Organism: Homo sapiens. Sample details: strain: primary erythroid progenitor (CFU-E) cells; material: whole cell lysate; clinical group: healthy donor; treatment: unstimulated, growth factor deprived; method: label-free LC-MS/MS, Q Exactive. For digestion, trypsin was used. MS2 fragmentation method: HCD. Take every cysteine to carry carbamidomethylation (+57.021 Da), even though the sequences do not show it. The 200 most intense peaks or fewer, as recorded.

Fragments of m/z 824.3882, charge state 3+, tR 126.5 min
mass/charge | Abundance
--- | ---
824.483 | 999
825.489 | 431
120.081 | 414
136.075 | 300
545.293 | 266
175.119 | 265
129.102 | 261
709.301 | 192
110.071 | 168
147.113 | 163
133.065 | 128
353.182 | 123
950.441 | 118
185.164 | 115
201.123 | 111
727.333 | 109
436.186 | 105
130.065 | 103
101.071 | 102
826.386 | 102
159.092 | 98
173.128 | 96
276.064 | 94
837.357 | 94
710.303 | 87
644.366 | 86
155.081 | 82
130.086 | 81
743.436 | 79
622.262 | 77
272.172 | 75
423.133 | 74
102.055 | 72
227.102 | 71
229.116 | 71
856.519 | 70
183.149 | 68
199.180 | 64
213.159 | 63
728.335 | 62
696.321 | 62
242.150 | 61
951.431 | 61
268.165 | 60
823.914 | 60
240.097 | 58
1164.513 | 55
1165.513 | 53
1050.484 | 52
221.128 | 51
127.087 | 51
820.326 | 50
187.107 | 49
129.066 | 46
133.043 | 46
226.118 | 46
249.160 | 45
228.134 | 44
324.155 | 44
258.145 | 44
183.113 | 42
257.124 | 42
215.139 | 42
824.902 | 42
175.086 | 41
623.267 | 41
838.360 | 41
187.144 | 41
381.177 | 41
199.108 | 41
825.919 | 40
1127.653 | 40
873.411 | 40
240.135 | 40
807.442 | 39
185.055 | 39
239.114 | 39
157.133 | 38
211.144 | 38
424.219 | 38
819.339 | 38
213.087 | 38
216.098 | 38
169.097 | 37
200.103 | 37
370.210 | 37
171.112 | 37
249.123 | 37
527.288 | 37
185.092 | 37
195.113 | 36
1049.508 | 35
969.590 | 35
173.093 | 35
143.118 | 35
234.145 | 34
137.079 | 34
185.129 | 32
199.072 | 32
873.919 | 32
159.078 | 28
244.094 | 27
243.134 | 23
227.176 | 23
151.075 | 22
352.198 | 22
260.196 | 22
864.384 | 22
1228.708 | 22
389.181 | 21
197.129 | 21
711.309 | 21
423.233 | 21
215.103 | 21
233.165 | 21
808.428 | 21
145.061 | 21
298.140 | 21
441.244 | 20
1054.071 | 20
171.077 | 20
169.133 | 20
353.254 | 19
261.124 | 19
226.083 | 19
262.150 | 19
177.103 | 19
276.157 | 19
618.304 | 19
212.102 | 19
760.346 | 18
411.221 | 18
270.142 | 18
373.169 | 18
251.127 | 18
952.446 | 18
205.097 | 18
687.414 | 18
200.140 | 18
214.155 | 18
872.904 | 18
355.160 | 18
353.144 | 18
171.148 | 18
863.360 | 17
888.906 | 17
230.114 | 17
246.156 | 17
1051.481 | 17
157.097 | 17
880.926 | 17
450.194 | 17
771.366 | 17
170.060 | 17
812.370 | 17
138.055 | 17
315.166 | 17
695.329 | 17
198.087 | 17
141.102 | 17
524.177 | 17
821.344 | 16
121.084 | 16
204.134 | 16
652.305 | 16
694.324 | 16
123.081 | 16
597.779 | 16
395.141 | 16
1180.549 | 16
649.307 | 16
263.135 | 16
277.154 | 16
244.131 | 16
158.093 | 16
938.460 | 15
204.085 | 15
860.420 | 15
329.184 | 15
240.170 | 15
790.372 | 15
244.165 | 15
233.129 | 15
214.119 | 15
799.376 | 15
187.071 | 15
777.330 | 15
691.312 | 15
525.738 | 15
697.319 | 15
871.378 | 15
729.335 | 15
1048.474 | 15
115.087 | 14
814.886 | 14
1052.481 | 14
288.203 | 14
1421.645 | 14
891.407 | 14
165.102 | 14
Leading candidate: QQLAGN(deam)GGPPEGSLDVLQSWCEK
Conf.: confident, 99%
Also possible: none
PTMs: deamidation on N6
Molecular formula: C105H163N29O38S
Matched intensity: 26%
Order taken from the database: G5-G8, P9-E11, G12-D15
Explained peaks: 101.071 = a1, 102.055 = immonium E, 129.102 = y1-H2O, 130.086 = y1-NH3, 133.043 = immonium C(cam), 147.113 = y1, 159.092 = immonium W, 212.102 = internal GGP, 239.114 = b2-H2O, 240.097 = b2-NH3, 242.150 = internal LAG, 244.094 = internal AGN(deam), 257.124 = b2, 258.145 = y2-H2O, 276.157 = y2, 324.155 = internal PPE, 329.184 = internal LQS, 352.198 = b3-H2O, 353.182 = b3-NH3, 370.210 = b3, 373.169 = internal GSLD, 381.177 = internal GPPE, 423.233 = b4-H2O, 424.219 = b4-NH3, 436.186 = y3, 441.244 = b4, 622.262 = y4, 623.267 = y4+i, 652.305 = b7-H2O, 709.301 = y5, 710.303 = y5+i, 711.309 = y5+2i, 727.333 = b8, 728.335 = b8+i, 729.335 = b8+2i, 819.339 = y6-H2O, 820.326 = y6-NH3, 837.357 = y6, 838.360 = y6+i, 950.441 = y7, 1049.508 = y8, 1050.484 = b11, 1051.481 = b11+i, 1052.481 = b11+2i